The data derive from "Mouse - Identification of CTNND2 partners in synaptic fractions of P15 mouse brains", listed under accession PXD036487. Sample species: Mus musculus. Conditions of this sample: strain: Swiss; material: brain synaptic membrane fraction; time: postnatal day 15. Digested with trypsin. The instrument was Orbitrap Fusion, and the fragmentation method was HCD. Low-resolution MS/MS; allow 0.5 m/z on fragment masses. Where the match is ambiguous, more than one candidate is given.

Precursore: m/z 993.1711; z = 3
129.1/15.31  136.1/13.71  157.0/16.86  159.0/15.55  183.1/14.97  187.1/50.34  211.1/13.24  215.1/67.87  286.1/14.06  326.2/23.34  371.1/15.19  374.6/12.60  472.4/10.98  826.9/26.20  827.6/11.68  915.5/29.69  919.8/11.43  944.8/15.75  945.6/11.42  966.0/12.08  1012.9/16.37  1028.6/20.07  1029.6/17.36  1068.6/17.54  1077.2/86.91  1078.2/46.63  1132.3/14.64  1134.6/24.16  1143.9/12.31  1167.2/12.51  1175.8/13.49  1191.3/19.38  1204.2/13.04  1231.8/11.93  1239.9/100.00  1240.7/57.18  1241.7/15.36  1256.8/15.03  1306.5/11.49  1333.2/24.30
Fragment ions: 1239.9 is y(21)++, 1077.2 is y(18)++, 215.1 is b(2)+, 187.1 is a(2)+, 915.5 is y(7)+, 826.9 is y(21)+++, 1134.6 is y(19)++, 326.2 is y(5)++, 1028.6 is y(8)+, 1191.3 is y(20)++, 129.1 is y(1)-H2O+, 371.1 is b(4)+, 1256.8 is y(10)+, 286.1 is a(3)+, 136.1 is immonium Y, 472.4 is a(5)+
Rank 1: TLVGEPLDPDQDLQEADILTYNYVKK (confidence 90%)
Formula: C133H209N31O46
Theoretical neutral mass: 2976.4968 Da
Error: -1.8 ppm
Cleavages seen: 10 of 25
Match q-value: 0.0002
Neutral mass: 2976.491 Da
Order not shown by the fragments: T1-L2, V3-G4, P9-A16, D17-I18, T20-Y21, N22-K26